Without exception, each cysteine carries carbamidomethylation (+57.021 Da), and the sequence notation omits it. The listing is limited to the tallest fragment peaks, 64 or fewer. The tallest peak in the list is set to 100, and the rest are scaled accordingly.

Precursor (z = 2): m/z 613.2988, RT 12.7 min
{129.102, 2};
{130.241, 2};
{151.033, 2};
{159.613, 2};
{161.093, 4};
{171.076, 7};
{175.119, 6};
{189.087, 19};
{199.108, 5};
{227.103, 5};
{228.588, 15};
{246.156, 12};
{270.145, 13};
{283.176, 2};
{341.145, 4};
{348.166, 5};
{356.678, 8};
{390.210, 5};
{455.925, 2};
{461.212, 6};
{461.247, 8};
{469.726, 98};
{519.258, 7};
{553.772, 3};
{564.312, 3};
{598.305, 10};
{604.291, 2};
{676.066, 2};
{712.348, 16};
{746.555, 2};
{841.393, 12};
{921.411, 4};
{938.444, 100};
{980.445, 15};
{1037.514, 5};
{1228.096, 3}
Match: TSVPENHAQSR [secure]
PTMs: none
Elemental formula: C49H80N18O19
Calculated mass: 1224.5847 Da
Error: -1.4 ppm
Intensity explained: 84%
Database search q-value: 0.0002
Residues whose order the peaks leave open: T1-S2, Q9-S10
Peak labels:
938.444 y8
469.726 y8++
189.087 b2
712.348 y6
270.145 b3-H2O
841.393 y7
598.305 y5
461.247 y4
356.678 y6++
171.076 b2-H2O
519.258 y9++
175.119 y1
461.212 y8-NH3++
199.108 internal PE-CO
390.210 y3
227.103 internal PE
1037.514 y9
348.166 y6-NH3++
921.411 y8-NH3
341.145 internal PEN
161.093 a2
553.772 y10-H2O++
604.291 prec-H2O++

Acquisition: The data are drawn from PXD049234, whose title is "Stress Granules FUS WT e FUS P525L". Sample organism: Homo sapiens. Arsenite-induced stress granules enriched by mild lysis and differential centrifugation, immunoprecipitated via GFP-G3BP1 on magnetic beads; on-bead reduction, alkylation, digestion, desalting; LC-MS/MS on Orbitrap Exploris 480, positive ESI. Sample details: material: stress granule immunoprecipitate; genotype: FUS wild type; treatment: anti-GFP pull-down (GFP-G3BP1); stress: sodium arsenite 0.5 mM. The sample was digested using trypsin. These are HCD spectra acquired on Orbitrap Exploris 480.